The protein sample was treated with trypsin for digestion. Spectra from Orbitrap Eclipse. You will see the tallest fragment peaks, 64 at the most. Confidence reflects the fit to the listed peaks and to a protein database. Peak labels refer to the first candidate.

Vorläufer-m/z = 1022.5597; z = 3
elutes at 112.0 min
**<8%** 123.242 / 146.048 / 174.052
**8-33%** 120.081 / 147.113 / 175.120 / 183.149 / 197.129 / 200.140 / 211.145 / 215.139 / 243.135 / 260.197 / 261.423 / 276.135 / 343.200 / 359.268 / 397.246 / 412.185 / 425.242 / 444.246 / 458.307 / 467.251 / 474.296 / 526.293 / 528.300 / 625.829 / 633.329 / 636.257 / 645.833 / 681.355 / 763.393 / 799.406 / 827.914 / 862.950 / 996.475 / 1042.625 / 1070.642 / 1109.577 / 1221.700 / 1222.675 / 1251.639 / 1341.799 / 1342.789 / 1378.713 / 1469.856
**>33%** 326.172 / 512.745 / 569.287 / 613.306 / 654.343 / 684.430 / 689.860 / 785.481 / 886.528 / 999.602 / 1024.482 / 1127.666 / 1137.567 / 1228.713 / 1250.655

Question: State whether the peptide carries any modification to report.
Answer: Nope.

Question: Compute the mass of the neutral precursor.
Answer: The value is 3064.657 Da, the product of (m/z − 1.00728) and 3.

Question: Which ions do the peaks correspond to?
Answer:
147.113 → y1
260.197 → y2
359.268 → y3
474.296 → y4
684.430 → y6
785.481 → y7
886.528 → y8
999.602 → y9
1070.642 → y10
1127.666 → y11
1228.713 → y12
1341.799 → y13
1469.856 → y15
613.306 → b5
1024.482 → b9
512.745 → b9(2+)
1137.567 → b10
569.287 → b10(2+)
1250.655 → b11
625.829 → b11(2+)
654.343 → b12(2+)
1378.713 → b13
689.860 → b13(2+)
763.393 → b14(2+)
862.950 → b17(2+)
645.833 → b12-NH3(2+)
681.355 → b13-NH3(2+)
1109.577 → a10
183.149 → internal PL-CO
197.129 → internal LT-H2O
211.145 → internal PL
215.139 → internal LT
276.135 → internal GAF
326.172 → internal PLD
343.200 → internal GALT
412.185 → internal PENA
425.242 → internal PLDV
120.081 → imm. F

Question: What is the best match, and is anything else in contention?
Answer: RNLNDPENAIIGAFAGALTGAITTPLDVIK
Reliability: 99%
Other contenders: none

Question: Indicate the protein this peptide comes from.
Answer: S-adenosylmethionine carrier 1 (KIW84_071365, A0A9D4ZUQ4, Pisum sativum), residues 217 to 246.

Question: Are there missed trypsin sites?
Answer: 1, after R1.